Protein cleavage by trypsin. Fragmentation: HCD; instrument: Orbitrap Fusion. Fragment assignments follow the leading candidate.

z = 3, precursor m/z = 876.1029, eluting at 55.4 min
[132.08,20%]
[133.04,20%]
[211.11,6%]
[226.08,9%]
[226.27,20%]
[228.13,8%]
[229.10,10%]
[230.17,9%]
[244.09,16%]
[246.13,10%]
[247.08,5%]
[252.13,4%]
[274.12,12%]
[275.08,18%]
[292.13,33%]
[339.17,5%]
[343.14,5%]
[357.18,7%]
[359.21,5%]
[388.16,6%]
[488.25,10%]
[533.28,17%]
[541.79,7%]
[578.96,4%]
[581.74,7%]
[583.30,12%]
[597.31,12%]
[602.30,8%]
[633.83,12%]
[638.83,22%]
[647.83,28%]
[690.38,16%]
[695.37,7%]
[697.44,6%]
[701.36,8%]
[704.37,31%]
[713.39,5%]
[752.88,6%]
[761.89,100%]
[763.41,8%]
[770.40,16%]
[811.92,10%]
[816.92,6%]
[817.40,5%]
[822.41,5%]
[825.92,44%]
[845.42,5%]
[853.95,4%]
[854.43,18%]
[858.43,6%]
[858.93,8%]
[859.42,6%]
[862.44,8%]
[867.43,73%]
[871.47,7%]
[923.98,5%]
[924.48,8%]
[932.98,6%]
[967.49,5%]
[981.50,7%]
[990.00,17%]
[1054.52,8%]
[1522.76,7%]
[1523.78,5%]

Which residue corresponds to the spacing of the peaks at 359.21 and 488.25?
Subtraction gives 129.04, which matches the residue mass of glutamate (E) (129.04).

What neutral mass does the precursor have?
2625.287 Da = 3 × (m/z − 1.00728).

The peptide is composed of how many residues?
It contains 20 residues.

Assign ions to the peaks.
292.13,y2+ +C(+57.02)I
359.21,b1+ +(+229.16)-E
488.25,b2+ +E
602.30,b3+ +N
701.36,b4+ +V
871.47,b6+ +GL
533.28,b7++ +H(+57.02)
597.31,b8++ +Q
647.83,b9++ +T
704.37,b10++ +L
1522.76,b11+ +D
761.89,b11++
825.92,b12++ +Q
932.98,b14++ +TL
990.00,b15++ +N
1054.52,b16++ +E
274.12,y2-H2O+
388.16,y3-H2O+
638.83,b9-H2O++
695.37,b10-H2O++
752.88,b11-H2O++
816.92,b12-H2O++
817.40,b12-NH3++
867.43,b13-H2O++
923.98,b14-H2O++
924.48,b14-NH3++
981.50,b15-NH3++
226.08,internal EN-H2O
228.13,internal LN
244.09,internal EN
247.08,internal NC(+57.02)-CO
275.08,internal NC(+57.02)
357.18,internal LDQ
133.04,imm. C(cam)
230.17,cleaved tag

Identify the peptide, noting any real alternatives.
(+229.16)-EENVGLH(+57.02)QTLDQTLNELNC(+57.02)I (prob. 0.90)

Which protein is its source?
Tropomyosin alpha-4 chain (TPM4, P67936), residues 229 to 248.

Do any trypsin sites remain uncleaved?
No missed cleavages.

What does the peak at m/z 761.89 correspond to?
The ion observed at m/z 761.89 is b11++. It represents the first 11 residues (EENVGLHQTLD), charge 2+.